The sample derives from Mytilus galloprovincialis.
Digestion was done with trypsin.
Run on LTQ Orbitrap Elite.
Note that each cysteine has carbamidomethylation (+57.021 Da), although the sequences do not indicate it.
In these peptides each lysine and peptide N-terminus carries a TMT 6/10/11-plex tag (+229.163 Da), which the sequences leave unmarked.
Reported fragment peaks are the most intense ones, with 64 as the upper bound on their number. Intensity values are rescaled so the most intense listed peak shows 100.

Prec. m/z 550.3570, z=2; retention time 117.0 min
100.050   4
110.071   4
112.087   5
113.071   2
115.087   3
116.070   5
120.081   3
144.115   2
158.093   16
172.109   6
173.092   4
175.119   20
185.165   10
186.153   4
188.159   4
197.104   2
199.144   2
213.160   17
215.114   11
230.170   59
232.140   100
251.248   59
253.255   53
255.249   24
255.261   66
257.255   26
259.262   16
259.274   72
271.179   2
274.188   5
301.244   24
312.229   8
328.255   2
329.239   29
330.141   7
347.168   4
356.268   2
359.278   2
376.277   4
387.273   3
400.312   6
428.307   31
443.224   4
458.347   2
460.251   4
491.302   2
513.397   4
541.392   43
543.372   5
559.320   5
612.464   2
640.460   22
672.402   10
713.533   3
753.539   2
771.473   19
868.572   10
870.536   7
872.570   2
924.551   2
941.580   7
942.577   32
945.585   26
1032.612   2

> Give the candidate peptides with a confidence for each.
VVLVLN(deam)GR (almost certain, 99%)

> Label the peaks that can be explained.
m/z 112.087: imm R-NH3
m/z 158.093: y1-NH3
m/z 175.119: y1
m/z 215.114: y2-NH3
m/z 230.170: whole tag
m/z 232.140: y2
m/z 301.244: a1
m/z 312.229: int VLV
m/z 329.239: b1
m/z 330.141: y3-NH3
m/z 347.168: y3
m/z 400.312: a2
m/z 428.307: b2
m/z 443.224: y4-NH3
m/z 460.251: y4
m/z 513.397: a3
m/z 541.392: b3
m/z 559.320: y5
m/z 612.464: a4
m/z 640.460: b4
m/z 672.402: y6
m/z 753.539: b5
m/z 771.473: y7
m/z 868.572: b6